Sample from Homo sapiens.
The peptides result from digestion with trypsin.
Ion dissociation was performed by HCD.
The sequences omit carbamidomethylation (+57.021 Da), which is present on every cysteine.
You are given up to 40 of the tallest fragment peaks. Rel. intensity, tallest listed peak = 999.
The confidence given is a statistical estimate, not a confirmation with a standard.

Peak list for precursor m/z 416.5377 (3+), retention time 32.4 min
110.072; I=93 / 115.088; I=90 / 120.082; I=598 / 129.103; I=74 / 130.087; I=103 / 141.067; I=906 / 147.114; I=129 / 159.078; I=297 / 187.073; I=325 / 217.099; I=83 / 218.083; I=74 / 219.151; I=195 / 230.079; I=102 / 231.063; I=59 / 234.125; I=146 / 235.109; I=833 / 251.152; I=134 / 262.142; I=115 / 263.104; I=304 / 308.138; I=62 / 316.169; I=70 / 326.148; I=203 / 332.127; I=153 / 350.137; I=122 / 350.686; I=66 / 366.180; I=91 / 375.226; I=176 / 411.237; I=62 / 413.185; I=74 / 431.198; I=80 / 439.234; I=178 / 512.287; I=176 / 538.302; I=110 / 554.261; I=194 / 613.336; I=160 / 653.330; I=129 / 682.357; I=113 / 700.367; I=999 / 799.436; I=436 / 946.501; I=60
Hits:
  ADN[+0.9840]FVSTHLDK - 0.99
Calculated mass: 1246.5830 Da; Mass error: +6.6 ppm; Bond coverage: 9 of 10; Precursor neutral mass: 1246.591 Da; Order not fixed by the main ion series: A1-D2
Peak identities:
700.367 → y6
235.109 → internal-N[+0.9840]F-CO
120.082 → Imm-F
799.436 → y7
187.073 → b2
263.104 → internal-N[+0.9840]F
159.078 → a2
326.148 → internal-STH
439.234 → internal-STHL
512.287 → y4
375.226 → y3
613.336 → y5
251.152 → internal-HL
147.114 → y1
262.142 → y2
682.357 → y6-H2O
130.087 → y1-NH3
110.072 → Imm-H
366.180 → internal-HLD
129.103 → y1-H2O
350.686 → y6++
308.138 → internal-STH-H2O
946.501 → y8
231.063 → internal-DN[+0.9840]